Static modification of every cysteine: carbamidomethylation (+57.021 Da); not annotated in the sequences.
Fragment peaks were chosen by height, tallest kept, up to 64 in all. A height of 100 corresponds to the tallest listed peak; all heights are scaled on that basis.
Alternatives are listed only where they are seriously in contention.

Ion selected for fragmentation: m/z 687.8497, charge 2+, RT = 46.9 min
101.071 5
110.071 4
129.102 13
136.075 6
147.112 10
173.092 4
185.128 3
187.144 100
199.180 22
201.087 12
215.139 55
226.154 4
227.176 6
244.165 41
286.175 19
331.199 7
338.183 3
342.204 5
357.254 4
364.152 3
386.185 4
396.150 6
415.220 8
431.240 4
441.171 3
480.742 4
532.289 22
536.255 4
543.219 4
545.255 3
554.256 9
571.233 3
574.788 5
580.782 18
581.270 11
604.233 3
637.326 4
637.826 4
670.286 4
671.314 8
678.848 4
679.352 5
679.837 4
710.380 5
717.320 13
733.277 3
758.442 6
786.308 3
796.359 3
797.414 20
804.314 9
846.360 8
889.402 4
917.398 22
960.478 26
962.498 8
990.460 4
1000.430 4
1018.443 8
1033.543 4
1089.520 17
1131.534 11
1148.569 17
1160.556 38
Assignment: TLAEYSESHIPK
Probability correct: 99%
Competing matches: -
Modifications: none
Formula: C61H95N15O21
Precursor mass error: +1.6 ppm
Bond coverage: 9 of 11
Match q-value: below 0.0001
Order not shown by the fragments: E7-H9
Explained peaks:
101.071 5 n/a
110.071 4 immonium H
129.102 13 y1-18
136.075 6 immonium Y
147.112 10 y1
173.092 4 int(AE-28)
185.128 3 int(LA)
187.144 100 a2
199.180 22 n/a
201.087 12 int(AE)
215.139 55 b2
226.154 4 y2-18
227.176 6 n/a
244.165 41 y2
286.175 19 b3
331.199 7 n/a
338.183 3 int(SHI)
342.204 5 n/a
357.254 4 n/a
364.152 3 int(AEY)
386.185 4 n/a
396.150 6 n/a
415.220 8 b4
431.240 4 n/a
441.171 3 int(SESH)
480.742 4 y8^2
532.289 22 n/a
536.255 4 y9-18^2
543.219 4 n/a
545.255 3 n/a
554.256 9 n/a
571.233 3 n/a
574.788 5 n/a
580.782 18 y10^2
581.270 11 n/a
604.233 3 n/a
637.326 4 y11^2
637.826 4 y11^2+i
670.286 4 n/a
671.314 8 n/a
678.848 4 precursor-18^2
679.352 5 precursor-18^2+i
679.837 4 n/a
710.380 5 y6
717.320 13 n/a
733.277 3 n/a
758.442 6 n/a
786.308 3 n/a
796.359 3 n/a
797.414 20 y7
804.314 9 n/a
846.360 8 n/a
889.402 4 n/a
917.398 22 n/a
960.478 26 y8
962.498 8 n/a
990.460 4 n/a
1000.430 4 b9-18
1018.443 8 b9
1033.543 4 n/a
1089.520 17 y9
1131.534 11 b10
1148.569 17 n/a
1160.556 38 y10

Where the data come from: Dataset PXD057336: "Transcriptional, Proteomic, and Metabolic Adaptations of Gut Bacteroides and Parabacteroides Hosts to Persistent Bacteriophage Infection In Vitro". Enzyme: trypsin. MS/MS on Orbitrap Exploris 480, fragmentation by HCD.